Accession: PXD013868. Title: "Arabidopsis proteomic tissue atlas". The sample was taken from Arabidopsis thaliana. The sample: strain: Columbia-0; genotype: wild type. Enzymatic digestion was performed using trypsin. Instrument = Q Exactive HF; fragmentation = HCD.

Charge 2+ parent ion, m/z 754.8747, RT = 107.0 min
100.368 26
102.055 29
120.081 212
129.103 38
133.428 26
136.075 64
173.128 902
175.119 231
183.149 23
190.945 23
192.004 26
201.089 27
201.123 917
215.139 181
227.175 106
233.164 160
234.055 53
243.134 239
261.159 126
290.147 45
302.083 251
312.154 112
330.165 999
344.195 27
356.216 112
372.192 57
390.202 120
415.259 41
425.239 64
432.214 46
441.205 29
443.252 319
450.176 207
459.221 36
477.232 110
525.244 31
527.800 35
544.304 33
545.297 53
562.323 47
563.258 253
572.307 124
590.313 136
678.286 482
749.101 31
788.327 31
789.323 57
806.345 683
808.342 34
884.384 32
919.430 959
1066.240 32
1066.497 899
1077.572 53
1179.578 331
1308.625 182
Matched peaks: 175.119 -> y_1; 290.147 -> y_2; 450.176 -> y_3; 563.258 -> y_4; 678.286 -> y_5; 806.345 -> y_6; 919.430 -> y_7; 1066.497 -> y_8; 1179.578 -> y_9; 1308.625 -> y_10; 201.123 -> b_2; 330.165 -> b_3; 443.252 -> b_4; 590.313 -> b_5; 788.327 -> y_6-H2O; 789.323 -> y_6-NH3; 525.244 -> y_8-NH3^2+; 312.154 -> b_3-H2O; 425.239 -> b_4-H2O; 572.307 -> b_5-H2O; 173.128 -> a_2; 562.323 -> a_5; 215.139 -> int(LE-CO); 233.164 -> int(LF-CO); 243.134 -> int(LE); 261.159 -> int(LF); 356.216 -> int(LEL); 372.192 -> int(ELF-H2O); 390.202 -> int(ELF); 102.055 -> imm. E; 120.081 -> imm. F
Candidate peptides: {"SLELFLQDLC[Carbamidomethyl]DR": "confident"}
Modified residues: carbamidomethylation on C10
Chemical formula: C65H105N17O22S
Monoisotopic mass: 1507.7341 Da
Precursor error: +0.5 ppm
Explained intensity: 88%
Precursor neutral mass: 1507.735 Da
Residues the ladder does not order: S1-L2